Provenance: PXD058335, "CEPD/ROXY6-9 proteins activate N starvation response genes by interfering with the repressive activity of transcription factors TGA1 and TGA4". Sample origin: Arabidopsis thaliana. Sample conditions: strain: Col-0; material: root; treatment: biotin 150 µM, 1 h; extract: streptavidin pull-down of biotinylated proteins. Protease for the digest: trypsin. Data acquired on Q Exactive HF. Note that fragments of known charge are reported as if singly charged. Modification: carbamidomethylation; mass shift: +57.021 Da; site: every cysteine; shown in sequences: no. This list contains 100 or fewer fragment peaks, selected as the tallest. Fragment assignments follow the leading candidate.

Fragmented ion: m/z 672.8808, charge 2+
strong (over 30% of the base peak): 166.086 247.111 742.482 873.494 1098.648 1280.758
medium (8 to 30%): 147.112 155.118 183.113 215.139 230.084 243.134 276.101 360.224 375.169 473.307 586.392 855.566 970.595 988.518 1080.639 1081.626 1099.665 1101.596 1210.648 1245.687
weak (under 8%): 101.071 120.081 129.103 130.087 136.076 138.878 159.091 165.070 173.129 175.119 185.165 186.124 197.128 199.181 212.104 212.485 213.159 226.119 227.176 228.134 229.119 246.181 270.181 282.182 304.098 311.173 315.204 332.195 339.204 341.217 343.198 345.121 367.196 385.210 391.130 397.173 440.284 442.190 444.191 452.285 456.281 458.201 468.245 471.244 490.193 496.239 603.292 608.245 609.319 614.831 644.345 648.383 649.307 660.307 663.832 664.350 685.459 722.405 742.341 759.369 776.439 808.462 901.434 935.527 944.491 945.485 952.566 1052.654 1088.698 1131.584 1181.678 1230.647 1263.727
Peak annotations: 147.11 is y1 +K; 246.18 is y2 +V; 360.22 is y3 +N; 473.31 is y4 +L; 586.39 is y5 +L; 685.46 is y6 +V; 742.48 is y7 +G; 855.57 is y8 +L; 970.60 is y9 +S(fo); 1098.65 is y10 +Q; 1245.69 is y11 +M(ox); 247.11 is b2 +VM(ox); 375.17 is b3 +Q; 490.19 is b4 +S(fo); 660.31 is b6 +LG; 759.37 is b7 +V; 129.10 is y1-H2O; 130.09 is y1-NH3; 343.20 is y3-NH3; 456.28 is y4-NH3; 1080.64 is y10-H2O; 1081.63 is y10-NH3; 614.83 is y11-NH3^2; 183.11 is b2-CH4SO; 311.17 is b3-CH4SO; 742.34 is b7-NH3; 185.17 is int VL-CO; 199.18 is int LL-CO; 213.16 is int VL; 227.18 is int LL; 228.13 is int LN; 229.12 is int S(fo)L; 270.18 is int LGV; 276.10 is int M(ox)Q; 341.22 is int LLN; 385.21 is int S(fo)LGV; 391.13 is int M(ox)QS(fo); 440.28 is int VLLN; 101.07 is Q immonium
Ranking: {"VM(ox)QS(fo)LGVLLNVK": "90%"}
Mods: oxidation on M2 and formylation on S4 | Elemental formula: C59H105N15O18S | Theoretical neutral mass: 1343.7483 Da | Mass error: -0.9 ppm | Cleavages seen: 11 of 11